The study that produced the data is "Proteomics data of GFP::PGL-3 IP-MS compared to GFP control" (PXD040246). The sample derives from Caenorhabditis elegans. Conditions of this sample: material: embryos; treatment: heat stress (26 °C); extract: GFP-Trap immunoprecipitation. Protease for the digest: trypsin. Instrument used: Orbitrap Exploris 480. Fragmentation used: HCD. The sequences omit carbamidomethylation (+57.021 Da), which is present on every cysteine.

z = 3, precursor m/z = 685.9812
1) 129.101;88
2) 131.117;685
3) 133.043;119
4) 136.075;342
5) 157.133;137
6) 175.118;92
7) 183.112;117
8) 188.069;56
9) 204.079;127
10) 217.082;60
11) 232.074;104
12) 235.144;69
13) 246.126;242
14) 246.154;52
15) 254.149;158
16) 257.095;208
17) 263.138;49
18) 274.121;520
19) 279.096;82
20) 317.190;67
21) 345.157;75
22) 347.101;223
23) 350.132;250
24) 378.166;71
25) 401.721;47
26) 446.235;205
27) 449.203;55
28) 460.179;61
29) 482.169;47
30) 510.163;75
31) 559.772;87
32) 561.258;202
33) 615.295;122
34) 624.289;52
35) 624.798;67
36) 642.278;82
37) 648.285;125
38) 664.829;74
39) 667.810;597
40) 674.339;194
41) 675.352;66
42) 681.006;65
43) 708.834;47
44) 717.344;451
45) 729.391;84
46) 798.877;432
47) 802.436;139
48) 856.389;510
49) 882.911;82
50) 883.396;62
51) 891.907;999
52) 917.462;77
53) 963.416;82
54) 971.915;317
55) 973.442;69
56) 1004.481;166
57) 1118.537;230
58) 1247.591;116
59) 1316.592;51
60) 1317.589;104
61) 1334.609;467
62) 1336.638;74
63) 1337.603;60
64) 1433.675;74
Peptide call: LCADYVSENSDKIDEAAR
Estimated confidence: near certain
Modifications: only the fixed ones
Calculated mass: 2054.9215 Da
Matched intensity: 80%
Bond coverage: 17 of 17
Species: Caenorhabditis elegans
Measured neutral mass: 2054.922 Da
Assignments:
175.118: y1
246.154: y2
317.190: y3
446.235: y4
561.258: y5
674.339: y6
802.436: y7
401.721: y7²⁺
917.462: y8
1004.481: y9
1118.537: y10
559.772: y10²⁺
1247.591: y11
624.289: y11²⁺
1334.609: y12
667.810: y12²⁺
1433.675: y13
717.344: y13²⁺
798.877: y14²⁺
856.389: y15²⁺
891.907: y16²⁺
971.915: y17²⁺
648.285: y17³⁺
274.121: b2
345.157: b3
460.179: b4
615.295: y11-H2O²⁺
1316.592: y12-H2O
1317.589: y12-NH3
708.834: y13-NH3²⁺
882.911: y16-H2O²⁺
883.396: y16-NH3²⁺
963.416: y17-NH3²⁺
246.126: a2
204.079: internal CA-CO
217.082: internal SE
232.074: internal CA
235.144: internal YV-CO
263.138: internal YV
279.096: internal DY
347.101: internal CAD
350.132: internal ADY
378.166: internal DYV
449.203: internal ADYV
510.163: internal CADY
133.043: C(cam) immonium
136.075: Y immonium